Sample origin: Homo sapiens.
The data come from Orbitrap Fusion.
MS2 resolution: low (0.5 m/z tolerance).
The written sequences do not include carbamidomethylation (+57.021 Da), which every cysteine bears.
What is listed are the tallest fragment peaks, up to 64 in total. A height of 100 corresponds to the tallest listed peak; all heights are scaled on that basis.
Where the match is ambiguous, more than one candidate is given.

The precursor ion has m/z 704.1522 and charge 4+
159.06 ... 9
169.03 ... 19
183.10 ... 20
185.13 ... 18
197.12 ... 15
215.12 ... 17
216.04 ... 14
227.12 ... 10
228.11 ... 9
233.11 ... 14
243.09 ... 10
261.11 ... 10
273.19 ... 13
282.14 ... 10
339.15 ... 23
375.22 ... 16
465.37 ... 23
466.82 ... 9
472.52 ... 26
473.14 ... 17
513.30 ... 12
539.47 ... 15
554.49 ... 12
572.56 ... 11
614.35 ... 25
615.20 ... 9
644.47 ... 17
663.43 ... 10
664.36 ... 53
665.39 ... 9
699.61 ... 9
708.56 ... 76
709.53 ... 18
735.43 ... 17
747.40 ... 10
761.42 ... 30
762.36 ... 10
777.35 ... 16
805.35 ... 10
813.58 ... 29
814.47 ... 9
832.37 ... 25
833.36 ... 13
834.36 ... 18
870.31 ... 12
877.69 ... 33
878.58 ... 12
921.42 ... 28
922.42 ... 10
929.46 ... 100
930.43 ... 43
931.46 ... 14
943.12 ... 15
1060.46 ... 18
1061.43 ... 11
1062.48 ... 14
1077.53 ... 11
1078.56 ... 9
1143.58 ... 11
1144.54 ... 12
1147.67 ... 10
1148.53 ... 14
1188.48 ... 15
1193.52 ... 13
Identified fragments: y1 (185.13), y4 (513.30), y5 (614.35), y6 (761.42), y7 (832.37), y8 (929.46), y8^2 (465.37), y9 (1060.46), y10 (1188.48), b2 (273.19), b9^2 (539.47), b11^2 (644.47), b12^2 (708.56), b14^2 (813.58), b15^2 (877.69), b16^2 (943.12), y5 iso1 (615.20), y6 iso1 (762.36), y7 iso1 (833.36), y8 iso1 (930.43), y9 iso1 (1061.43)
Top hit: K(+8)K(+8)PVFQPVHPIQPIQMPAFTTVQR(+10)
Posterior probability: 0.99
Other candidates: none
Precursor mass error: +0.4 ppm
Explained intensity: 47%
Neutral mass: 2812.580 Da